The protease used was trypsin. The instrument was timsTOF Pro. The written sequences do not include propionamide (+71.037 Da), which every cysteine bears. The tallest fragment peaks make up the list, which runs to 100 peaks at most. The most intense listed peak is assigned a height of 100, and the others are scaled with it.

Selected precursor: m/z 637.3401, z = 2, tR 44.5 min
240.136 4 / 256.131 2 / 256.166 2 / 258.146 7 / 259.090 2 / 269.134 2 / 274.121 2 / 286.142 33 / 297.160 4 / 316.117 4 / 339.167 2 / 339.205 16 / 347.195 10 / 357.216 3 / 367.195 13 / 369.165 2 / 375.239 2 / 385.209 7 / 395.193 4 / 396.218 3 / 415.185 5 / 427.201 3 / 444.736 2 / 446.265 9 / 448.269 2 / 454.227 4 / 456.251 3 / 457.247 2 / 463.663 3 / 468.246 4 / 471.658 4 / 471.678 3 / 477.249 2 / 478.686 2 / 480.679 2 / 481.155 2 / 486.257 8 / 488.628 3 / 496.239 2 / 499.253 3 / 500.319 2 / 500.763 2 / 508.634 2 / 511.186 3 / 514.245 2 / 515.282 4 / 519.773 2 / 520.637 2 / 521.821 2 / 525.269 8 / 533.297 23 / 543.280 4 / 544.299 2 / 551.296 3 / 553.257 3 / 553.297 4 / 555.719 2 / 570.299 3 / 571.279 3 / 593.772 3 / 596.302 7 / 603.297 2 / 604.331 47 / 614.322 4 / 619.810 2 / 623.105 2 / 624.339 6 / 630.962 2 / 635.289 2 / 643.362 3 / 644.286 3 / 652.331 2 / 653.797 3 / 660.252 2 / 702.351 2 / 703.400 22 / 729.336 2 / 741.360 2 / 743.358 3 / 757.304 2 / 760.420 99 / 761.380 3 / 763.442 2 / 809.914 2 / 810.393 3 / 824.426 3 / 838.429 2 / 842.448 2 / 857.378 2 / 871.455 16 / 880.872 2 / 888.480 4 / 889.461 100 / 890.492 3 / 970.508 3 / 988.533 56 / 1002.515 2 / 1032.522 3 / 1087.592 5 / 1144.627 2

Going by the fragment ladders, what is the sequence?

The neutral mass is 1272.666 Da for the 2+ precursor at m/z 637.3401.

y ladder, starting at 19.018 for water plus a proton, read from the C-terminus:
y? 347.195: +328.177 = a stretch of undetermined residues
y? 446.265: +99.070 = V
y? 533.297: +87.032 = S
y? 604.331: +71.034 = A
y? 703.400: +99.069 = V
y? 760.420: +57.020 = G
y? 889.461: +129.041 = a mass that would fit E
y? 988.533: +99.072 = V
y? 1087.592: +99.059 = V
y? 1144.627: +57.035 = G
Gap between the last y ion and the whole peptide (MH+): 129.05 = E

Stepping through the b ions from the N-terminus, beginning from a proton (1.007):
b? 286.142: +285.135 = a gap, perhaps E + R, or V + W
b? 385.209: +99.067 = V
b? 514.245: +129.036 = a mass that would fit E
b? 571.279: +57.034 = G

So far the sequence reads EGVV<gap 129.036>GVASV<gap 328.177>, with masses in place of the unread parts.

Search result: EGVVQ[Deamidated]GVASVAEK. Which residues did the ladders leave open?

Q[Deamidated] weighs 129.043, for the gap of 129.036.
AEK weighs 328.175, for the gap of 328.177.
The whole peptide comes to 1272.656 Da, against 1272.666 measured.

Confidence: 99%
Fragment matches:
- internal-GVV, 256.166
- a3, 258.146
- b3, 286.142
- y3, 347.195
- a4, 357.216
- b4-H2O, 367.195
- b4, 385.209
- y4, 446.265
- y10-NH3^2, 486.257
- b5-H2O, 496.239
- b5, 514.245
- y5-H2O, 515.282
- y5, 533.297
- a6, 543.280
- y11^2, 544.299
- b6-H2O, 553.257
- b6, 571.279
- y6, 604.331
- b7-H2O, 652.331
- y7, 703.400
- y8, 760.420
- b9-H2O, 810.393
- y9-H2O, 871.455
- y9, 889.461
- y10-H2O, 970.508
- y10, 988.533
- y11, 1087.592
- y12, 1144.627